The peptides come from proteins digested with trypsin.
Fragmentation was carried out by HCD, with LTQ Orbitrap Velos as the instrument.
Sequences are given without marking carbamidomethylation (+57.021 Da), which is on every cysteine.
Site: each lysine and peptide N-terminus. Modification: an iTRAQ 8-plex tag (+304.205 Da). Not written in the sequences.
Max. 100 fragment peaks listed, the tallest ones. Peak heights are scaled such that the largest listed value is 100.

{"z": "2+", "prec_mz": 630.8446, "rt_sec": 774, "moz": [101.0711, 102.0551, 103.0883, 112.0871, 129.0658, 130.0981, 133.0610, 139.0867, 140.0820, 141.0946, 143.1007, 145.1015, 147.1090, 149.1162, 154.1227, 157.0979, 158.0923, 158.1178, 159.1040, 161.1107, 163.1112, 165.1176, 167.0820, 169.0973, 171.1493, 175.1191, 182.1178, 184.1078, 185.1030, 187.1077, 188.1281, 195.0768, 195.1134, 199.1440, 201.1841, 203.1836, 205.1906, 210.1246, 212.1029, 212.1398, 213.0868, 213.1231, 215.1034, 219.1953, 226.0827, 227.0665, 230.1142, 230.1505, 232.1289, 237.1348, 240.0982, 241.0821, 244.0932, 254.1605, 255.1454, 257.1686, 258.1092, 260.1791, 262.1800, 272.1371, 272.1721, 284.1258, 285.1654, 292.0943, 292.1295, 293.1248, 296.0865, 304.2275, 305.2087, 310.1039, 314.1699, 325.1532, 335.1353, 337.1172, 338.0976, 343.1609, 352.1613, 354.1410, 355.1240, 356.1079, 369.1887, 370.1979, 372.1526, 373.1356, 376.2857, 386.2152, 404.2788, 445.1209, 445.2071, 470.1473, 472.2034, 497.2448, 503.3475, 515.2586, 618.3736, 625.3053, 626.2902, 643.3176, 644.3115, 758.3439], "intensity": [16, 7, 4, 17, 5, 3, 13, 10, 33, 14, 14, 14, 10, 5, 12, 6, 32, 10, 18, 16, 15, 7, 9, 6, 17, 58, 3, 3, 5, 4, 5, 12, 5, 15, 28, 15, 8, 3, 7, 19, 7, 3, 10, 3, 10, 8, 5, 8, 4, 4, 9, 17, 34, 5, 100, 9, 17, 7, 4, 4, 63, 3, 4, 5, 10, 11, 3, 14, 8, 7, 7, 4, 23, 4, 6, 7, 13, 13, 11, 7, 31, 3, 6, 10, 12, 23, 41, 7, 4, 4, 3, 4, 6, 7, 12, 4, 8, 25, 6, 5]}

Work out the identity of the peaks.
255.1454 y2-NH3; 272.1721 y2; 175.1191 y1; 404.2788 b1; 158.0923 y1-NH3; 369.1887 y3-NH3; 643.3176 y5; 386.2152 y3; 112.0871 imm. R-NH3; 101.0711 imm. Q; 354.1410 int QEN-H2O; 618.3736 b3; 376.2857 a1; 355.1240 int DQE-H2O; 373.1356 int DQE; 626.2902 y5-NH3; 305.2087 tag ion; 343.1609 int VDQ; 102.0551 imm. E; 515.2586 y4; 644.3115 y5 13C; 503.3475 b2; 372.1526 int QEN; 254.1605 y2-H2O; 758.3439 y6; 497.2448 y4-H2O; 625.3053 y5-H2O; 472.2034 int VDQE; 370.1979 y3-NH3 13C

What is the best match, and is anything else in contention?
VVDQENPR
How sure: 0.99
Other contenders: n/a

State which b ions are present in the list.
b1, b2 and b3.